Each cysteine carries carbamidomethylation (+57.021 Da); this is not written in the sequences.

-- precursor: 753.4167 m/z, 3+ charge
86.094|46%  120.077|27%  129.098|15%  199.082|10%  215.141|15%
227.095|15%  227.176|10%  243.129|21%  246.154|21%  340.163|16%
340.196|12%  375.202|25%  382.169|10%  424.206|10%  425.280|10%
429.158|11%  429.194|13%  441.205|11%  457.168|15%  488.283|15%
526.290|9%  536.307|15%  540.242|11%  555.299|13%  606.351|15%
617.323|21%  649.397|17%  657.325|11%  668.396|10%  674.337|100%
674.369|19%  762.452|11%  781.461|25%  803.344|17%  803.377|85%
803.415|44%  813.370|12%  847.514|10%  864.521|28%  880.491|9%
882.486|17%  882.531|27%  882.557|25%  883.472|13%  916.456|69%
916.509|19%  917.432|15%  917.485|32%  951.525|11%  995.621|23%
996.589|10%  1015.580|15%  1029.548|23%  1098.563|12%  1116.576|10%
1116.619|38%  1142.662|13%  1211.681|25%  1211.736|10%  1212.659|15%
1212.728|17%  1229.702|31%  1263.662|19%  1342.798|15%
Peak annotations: 246.154 = y2 +AR, 375.202 = y3 +E, 488.283 = y4 +L, 617.323 = y5 +E, 674.337 = y6 +G, 803.377 = y7 +E, 916.456 = y8 +L, 1029.548 = y9 +I, 1116.576 = y10 +S, 1263.662 = y11 +F, 668.396 = b6, 882.531 = b8 +LT, 995.621 = b9 +L, 1142.662 = b10 +F, 1229.702 = b11 +S, 1342.798 = b12 +I, 657.325 = y6-NH3, 1098.563 = y10-H2O, 864.521 = b8-H2O, 1211.681 = b11-H2O, 606.351 = b11-H2O++, 227.176 = int. LL, 429.194 = int. LEGE, 86.094 = Imm-L/I
What it could be:
* LSKPELLTLFSILEGELEAR, 99%
Modifications: none
Monoisotopic mass: 2257.2569 Da
Precursor mass error: -12.7 ppm
Matched intensity: 51%
Species: Homo sapiens

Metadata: The origin of the sample is Homo sapiens. Deep single-shot proteome profiling of a human induced pluripotent stem cell line using a two-meter monolithic silica C18 capillary column without prefractionation. There are no experimental groups; runs appear to be repeated analyses of three samples. Conditions of this sample: strain: 585A1 induced pluripotent stem cell line; material: cells. Digested with trypsin. MS used: TripleTOF 5600.